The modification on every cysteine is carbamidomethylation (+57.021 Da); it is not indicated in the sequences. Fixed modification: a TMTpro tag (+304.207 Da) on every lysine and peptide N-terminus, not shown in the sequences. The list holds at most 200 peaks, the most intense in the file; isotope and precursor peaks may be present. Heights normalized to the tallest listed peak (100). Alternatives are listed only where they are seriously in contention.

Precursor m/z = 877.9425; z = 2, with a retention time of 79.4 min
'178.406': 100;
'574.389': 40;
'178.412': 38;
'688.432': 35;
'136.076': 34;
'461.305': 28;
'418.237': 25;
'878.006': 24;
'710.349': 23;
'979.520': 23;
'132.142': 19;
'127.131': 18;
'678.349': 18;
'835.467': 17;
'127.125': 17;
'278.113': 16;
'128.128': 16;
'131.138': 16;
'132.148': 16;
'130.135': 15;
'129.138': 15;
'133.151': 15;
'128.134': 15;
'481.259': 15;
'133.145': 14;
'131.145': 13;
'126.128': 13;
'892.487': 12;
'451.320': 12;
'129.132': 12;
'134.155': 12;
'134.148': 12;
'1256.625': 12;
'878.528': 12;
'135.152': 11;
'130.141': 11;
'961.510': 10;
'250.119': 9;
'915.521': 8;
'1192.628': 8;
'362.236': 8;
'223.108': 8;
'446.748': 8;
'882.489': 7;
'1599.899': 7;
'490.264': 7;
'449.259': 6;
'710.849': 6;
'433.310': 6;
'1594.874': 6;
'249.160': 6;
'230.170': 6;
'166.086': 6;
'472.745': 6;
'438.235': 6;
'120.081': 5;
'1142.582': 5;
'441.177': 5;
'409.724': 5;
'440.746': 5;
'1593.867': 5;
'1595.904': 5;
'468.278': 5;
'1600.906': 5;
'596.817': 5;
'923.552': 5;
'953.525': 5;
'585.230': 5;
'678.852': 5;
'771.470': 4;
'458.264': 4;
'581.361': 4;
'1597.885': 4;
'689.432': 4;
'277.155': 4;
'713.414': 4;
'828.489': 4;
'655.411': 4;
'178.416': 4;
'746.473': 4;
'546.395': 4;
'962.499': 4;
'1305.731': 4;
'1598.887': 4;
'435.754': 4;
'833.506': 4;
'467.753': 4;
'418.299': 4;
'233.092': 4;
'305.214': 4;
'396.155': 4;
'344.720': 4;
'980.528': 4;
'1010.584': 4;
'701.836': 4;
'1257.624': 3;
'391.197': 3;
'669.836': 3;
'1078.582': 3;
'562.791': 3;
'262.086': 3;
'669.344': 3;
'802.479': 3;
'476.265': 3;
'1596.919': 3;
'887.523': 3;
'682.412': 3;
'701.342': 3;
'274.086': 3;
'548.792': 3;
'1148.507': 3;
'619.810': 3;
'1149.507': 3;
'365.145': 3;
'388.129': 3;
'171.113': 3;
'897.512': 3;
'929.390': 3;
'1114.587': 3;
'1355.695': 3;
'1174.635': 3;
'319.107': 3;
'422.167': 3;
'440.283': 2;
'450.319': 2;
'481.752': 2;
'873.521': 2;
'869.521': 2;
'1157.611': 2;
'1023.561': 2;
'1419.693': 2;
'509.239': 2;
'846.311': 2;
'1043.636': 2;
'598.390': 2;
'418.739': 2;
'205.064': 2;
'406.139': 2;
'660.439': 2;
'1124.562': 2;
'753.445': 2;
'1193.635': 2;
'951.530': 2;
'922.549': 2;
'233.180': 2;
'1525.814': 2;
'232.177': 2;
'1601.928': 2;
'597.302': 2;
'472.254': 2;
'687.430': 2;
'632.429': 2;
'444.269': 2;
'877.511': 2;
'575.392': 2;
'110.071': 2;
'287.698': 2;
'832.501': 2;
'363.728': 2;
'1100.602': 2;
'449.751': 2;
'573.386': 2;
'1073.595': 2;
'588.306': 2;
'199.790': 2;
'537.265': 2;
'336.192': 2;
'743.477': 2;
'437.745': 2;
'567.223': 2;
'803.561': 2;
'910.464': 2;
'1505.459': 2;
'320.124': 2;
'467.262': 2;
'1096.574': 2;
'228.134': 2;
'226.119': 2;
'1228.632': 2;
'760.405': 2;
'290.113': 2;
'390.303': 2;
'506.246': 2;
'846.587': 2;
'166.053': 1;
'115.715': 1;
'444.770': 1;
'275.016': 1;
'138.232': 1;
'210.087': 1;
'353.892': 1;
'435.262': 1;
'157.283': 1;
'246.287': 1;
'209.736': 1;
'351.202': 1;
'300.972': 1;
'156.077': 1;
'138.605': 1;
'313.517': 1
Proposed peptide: GVINM[+15.9949]GSYNYLGF, probability 0.99
PTMs: oxidation on M5
Calculated mass: 1753.8670 Da
Precursor error: +2.0 ppm
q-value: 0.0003
From protein: Serine palmitoyltransferase 2 (SPTLC2, O15270)
Protein positions: 169-181
Taxon: Homo sapiens
Precursor neutral mass: 1753.870 Da
Termini: one end was not made by the enzyme
Labelled peaks: [(120.081, "Imm-F"), (126.128, "reporter ion"), (127.125, "reporter ion"), (127.131, "reporter ion"), (128.128, "reporter ion"), (128.134, "reporter ion"), (129.132, "reporter ion"), (129.138, "reporter ion"), (130.135, "reporter ion"), (130.141, "reporter ion"), (131.138, "reporter ion"), (131.145, "reporter ion"), (132.142, "reporter ion"), (132.148, "reporter ion"), (133.145, "reporter ion"), (133.151, "reporter ion"), (134.148, "reporter ion"), (134.155, "reporter ion"), (135.152, "reporter ion"), (136.076, "Imm-Y"), (166.086, "y1"), (223.108, "y2"), (305.214, "intact tag"), (319.107, "internal-NM[+15.9949]G"), (336.192, "y3"), (362.236, "b1"), (365.145, "internal-SYN"), (391.197, "internal-NYL"), (406.139, "internal-NM[+15.9949]GS"), (422.167, "internal-GSYN"), (433.310, "a2"), (441.177, "internal-YNY"), (461.305, "b2"), (546.395, "a3"), (574.389, "b3"), (575.392, "b3 M+1"), (660.439, "a4"), (688.432, "b4"), (689.432, "b4 M+1"), (771.470, "b5-CH4SO"), (828.489, "b6-CH4SO"), (835.467, "b5"), (892.487, "b6"), (915.521, "b7-CH4SO"), (951.530, "a7"), (961.510, "b7-H2O"), (962.499, "b7-NH3"), (979.520, "b7"), (980.528, "b7 M+1"), (1078.582, "b8-CH4SO"), (1114.587, "a8"), (1124.562, "b8-H2O"), (1142.582, "b8"), (1192.628, "b9-CH4SO"), (1193.635, "b9-CH4SO M+1"), (1228.632, "a9"), (1256.625, "b9"), (1257.624, "b9 M+1"), (1355.695, "b10-CH4SO"), (1419.693, "b10")]

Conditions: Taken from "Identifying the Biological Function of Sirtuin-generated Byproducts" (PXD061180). Origin (species): Homo sapiens. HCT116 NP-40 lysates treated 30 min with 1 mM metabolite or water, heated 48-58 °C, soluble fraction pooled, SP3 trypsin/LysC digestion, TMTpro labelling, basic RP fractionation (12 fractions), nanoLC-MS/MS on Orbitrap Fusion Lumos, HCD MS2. Experimental condition: strain: HCT116; material: cell lysate; extract: soluble fraction after 48-58 °C heat gradient; multiplexed treatments: water control, O-acetyl-ADP-ribose, ADP-ribose, nicotinamide, NAD, AMP (1 mM each). Proteins were subjected to digestion with trypsin. Measured on Orbitrap Fusion Lumos (HCD).